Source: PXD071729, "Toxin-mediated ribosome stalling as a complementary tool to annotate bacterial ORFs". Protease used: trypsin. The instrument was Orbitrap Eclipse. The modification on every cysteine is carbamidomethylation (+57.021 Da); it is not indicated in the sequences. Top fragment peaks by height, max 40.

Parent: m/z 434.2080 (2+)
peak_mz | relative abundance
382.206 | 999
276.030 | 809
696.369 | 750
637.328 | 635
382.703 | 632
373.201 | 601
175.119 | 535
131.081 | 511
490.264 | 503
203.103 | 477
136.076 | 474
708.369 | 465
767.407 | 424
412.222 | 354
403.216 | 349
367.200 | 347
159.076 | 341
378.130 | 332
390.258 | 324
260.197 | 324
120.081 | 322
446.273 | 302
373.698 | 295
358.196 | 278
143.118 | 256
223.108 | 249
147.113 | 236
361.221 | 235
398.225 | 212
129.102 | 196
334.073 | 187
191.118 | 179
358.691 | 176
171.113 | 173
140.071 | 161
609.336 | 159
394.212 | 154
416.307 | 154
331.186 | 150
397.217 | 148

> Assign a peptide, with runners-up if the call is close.
TEFDDIK, 0.95

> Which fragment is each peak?
637.328 -> y5, 203.103 -> a2, 260.197 -> y2, 120.081 -> imm(F), 358.196 -> y3-NH3, 147.113 -> y1, 129.102 -> y1-H2O
Likely also present: VASYSLAR [z=2] - 171.113 -> b2, 175.119 -> y1, 446.273 -> y4, 609.336 -> y5, 696.369 -> y6, 767.407 -> y7